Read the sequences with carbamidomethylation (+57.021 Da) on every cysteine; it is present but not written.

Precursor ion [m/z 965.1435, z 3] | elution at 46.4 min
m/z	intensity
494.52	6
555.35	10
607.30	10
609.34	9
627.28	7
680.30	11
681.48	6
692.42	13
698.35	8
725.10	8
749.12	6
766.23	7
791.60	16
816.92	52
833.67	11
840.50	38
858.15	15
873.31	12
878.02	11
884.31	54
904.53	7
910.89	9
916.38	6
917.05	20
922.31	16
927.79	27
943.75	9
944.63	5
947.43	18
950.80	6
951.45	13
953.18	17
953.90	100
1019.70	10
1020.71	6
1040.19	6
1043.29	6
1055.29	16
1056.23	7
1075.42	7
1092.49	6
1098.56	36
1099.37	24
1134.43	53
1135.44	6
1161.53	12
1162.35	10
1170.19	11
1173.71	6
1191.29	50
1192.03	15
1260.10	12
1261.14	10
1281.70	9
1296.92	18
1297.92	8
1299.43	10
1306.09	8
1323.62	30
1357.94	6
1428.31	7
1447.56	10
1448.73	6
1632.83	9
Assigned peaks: y5 (555.35), y6 +H (692.42), y7 +V (791.60), y8 +L (904.53), y16(2+) (833.67), y18(2+) +GM (927.79), y20(2+) +LA (1019.70), y21(2+) +A (1055.29), y22(2+) +S (1098.56), y23(2+) +A (1134.43), y24(2+) +N (1191.29), y25(2+) +H (1260.10), y25(3+) (840.50), y27(3+) +DM (922.31), b5 (627.28), b6 +A (698.35), b13 (1299.43), b23(2+) (1170.19), b26(2+) +SLA (1306.09), b5-H2O (609.34), b9-H2O (951.45), b13-H2O (1281.70), b17-H2O(2+) (858.15), b22-H2O(2+) (1092.49), b26-H2O(2+) (1296.92), b6-H2O or y20(3+) (680.30)
Proposed sequence: EDMHNASALAGMAFTNASLGLVHSLAHK (99%)
PTMs: none
Monoisotopic mass: 2892.4011 Da
Precursor mass error: +2.6 ppm
Bonds covered: 15 of 27
From protein: Iron-containing alcohol dehydrogenase (FXB42_01820, A0A5D0WWM4)
Order not shown by the fragments: D2-M3, L9-A10, G11-M12, F14-G20, S24-A26, H27-K28

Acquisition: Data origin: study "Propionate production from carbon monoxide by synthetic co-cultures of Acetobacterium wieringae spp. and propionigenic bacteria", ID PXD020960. The study covers Acetobacterium wieringae and Anaerotignum neopropionicum DSM 3847. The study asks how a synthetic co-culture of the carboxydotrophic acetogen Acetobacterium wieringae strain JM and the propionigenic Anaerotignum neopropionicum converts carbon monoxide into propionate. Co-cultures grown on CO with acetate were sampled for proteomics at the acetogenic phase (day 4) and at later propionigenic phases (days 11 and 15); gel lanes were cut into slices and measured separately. Sample details: strain: Acetobacterium wieringae strain JM + Anaerotignum neopropionicum DSM 3847; material: cell pellet; treatment: carbon monoxide with 20 mM acetate; medium: basal medium with 1 mM formate, 0.1 g/L yeast extract, 20 mM acetate, CO/N2/CO2 (50:30:20) headspace; time: day 4; extract: SDS lysate, in-gel trypsin digest; fraction: gel slice 2. Proteins were proteolysed with trypsin. The instrument in this experiment was LTQ Orbitrap; ions were fragmented by CID. MS2 resolution: low (0.5 m/z tolerance).